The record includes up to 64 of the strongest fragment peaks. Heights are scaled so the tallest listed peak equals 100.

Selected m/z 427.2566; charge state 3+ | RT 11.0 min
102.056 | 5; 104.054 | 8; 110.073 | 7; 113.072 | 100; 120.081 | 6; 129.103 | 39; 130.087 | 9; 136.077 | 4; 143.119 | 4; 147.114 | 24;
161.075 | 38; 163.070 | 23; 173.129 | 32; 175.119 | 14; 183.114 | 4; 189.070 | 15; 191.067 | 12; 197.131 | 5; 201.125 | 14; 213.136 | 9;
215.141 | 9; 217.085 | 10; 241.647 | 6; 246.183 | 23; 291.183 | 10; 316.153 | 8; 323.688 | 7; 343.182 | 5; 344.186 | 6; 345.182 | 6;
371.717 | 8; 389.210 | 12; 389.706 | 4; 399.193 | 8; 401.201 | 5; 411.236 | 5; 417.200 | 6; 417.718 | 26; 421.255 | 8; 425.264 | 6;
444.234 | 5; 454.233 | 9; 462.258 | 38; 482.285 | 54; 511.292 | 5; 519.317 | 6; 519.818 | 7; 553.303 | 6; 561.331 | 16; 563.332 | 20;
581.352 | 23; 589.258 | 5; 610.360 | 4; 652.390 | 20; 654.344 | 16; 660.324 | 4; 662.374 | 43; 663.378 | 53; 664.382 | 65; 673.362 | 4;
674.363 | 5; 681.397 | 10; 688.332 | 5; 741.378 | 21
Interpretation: ELKGTVAVGHIR [0.99]
Modified residues: none | Molecular formula: C56H98N18O16 | Share of listed intensity explained: 20% | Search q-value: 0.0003 | Source protein: Amidophosphoribosyltransferase (purF, A0A4P6HLS4) | Precursor neutral mass: 1278.748 Da | Stretches of unproven order: E1-L2, K3-V6, H10-I11
Interpreted peaks:
102.056 | 5 (a1); 104.054 | 8 (unknown); 110.073 | 7 (immonium H); 113.072 | 100 (unknown); 120.081 | 6 (unknown); 129.103 | 39 (unknown); 130.087 | 9 (unknown); 136.077 | 4 (unknown); 143.119 | 4 (unknown); 147.114 | 24 (unknown);
161.075 | 38 (unknown); 163.070 | 23 (unknown); 173.129 | 32 (unknown); 175.119 | 14 (y1); 183.114 | 4 (unknown); 189.070 | 15 (unknown); 191.067 | 12 (unknown); 197.131 | 5 (unknown); 201.125 | 14 (unknown); 213.136 | 9 (y3++);
215.141 | 9 (a2); 217.085 | 10 (unknown); 241.647 | 6 (y4++); 246.183 | 23 (unknown); 291.183 | 10 (y5++); 316.153 | 8 (unknown); 323.688 | 7 (unknown); 343.182 | 5 (unknown); 344.186 | 6 (unknown); 345.182 | 6 (unknown);
371.717 | 8 (unknown); 389.210 | 12 (unknown); 389.706 | 4 (unknown); 399.193 | 8 (unknown); 401.201 | 5 (unknown); 411.236 | 5 (unknown); 417.200 | 6 (unknown); 417.718 | 26 (unknown); 421.255 | 8 (precursor-H2O+++); 425.264 | 6 (y3);
444.234 | 5 (unknown); 454.233 | 9 (unknown); 462.258 | 38 (unknown); 482.285 | 54 (y4); 511.292 | 5 (b5-H2O); 519.317 | 6 (y10++); 519.818 | 7 (y10++ isotope); 553.303 | 6 (unknown); 561.331 | 16 (unknown); 563.332 | 20 (unknown);
581.352 | 23 (y5); 589.258 | 5 (unknown); 610.360 | 4 (b6-H2O); 652.390 | 20 (y6); 654.344 | 16 (unknown); 660.324 | 4 (unknown); 662.374 | 43 (unknown); 663.378 | 53 (unknown); 664.382 | 65 (unknown); 673.362 | 4 (unknown);
674.363 | 5 (unknown); 681.397 | 10 (b7-H2O); 688.332 | 5 (unknown); 741.378 | 21 (unknown)

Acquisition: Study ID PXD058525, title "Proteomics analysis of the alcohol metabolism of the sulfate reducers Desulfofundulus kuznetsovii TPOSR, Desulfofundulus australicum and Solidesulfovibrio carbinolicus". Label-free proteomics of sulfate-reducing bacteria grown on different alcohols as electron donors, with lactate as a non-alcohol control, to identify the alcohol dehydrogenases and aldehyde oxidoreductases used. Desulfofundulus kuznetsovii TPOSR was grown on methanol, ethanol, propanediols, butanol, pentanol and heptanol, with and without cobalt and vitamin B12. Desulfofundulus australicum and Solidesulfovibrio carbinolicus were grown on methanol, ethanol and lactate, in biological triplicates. Recorded for this sample: material: cells; genotype: wild type; treatment: electron donor: ethanol; dose: 20 mM; medium: sulfate basal medium with cobalt and vitamin B12; time: mid-exponential phase. Peptides were generated by digestion with trypsin. The instrument in this experiment was Orbitrap Exploris 480; ions were fragmented by HCD.